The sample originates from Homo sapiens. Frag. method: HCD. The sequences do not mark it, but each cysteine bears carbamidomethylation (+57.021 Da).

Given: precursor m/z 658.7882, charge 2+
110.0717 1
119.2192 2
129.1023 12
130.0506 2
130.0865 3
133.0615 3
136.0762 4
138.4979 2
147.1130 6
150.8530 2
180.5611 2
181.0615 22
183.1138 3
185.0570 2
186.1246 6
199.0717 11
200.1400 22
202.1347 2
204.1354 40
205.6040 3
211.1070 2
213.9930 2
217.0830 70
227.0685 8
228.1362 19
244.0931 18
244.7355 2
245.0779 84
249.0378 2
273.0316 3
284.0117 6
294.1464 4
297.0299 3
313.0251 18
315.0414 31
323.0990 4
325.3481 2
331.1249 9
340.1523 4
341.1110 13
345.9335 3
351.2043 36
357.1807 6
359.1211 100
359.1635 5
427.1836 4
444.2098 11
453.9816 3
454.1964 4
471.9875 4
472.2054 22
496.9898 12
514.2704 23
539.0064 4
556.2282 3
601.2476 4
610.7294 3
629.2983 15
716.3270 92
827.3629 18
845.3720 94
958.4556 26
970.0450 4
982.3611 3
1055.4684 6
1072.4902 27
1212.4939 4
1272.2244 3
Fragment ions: 147.1130 = y1 +K | 204.1354 = y2 +G | 351.2043 = y3 +F | 514.2704 = y4 +Y | 629.2983 = y5 +D | 716.3270 = y6 +S | 845.3720 = y7 +E | 958.4556 = y8 +L | 1072.4902 = y9 +N | 245.0779 = b2 +DE | 359.1211 = b3 +N | 472.2054 = b4 +L | 601.2476 = b5 +E | 129.1023 = y1-H2O | 130.0865 = y1-NH3 | 186.1246 = y2-H2O | 827.3629 = y7-H2O | 1055.4684 = y9-NH3 | 227.0685 = b2-H2O | 341.1110 = b3-H2O | 454.1964 = b4-H2O | 217.0830 = a2 | 331.1249 = a3 | 444.2098 = a4 | 200.1400 = int. NL-CO | 228.1362 = int. NL | 244.0931 = int. EN | 357.1807 = int. ENL | 136.0762 = Y immonium
ID: DENLESDYFGK (confidence 0.99)
Modifications: none
Mass error: +3.8 ppm
Explained intensity: 80%
Cleavages seen: 9 of 10
Species: Homo sapiens
Neutral mass: 1315.562 Da
Stretches of unproven order: D1-E2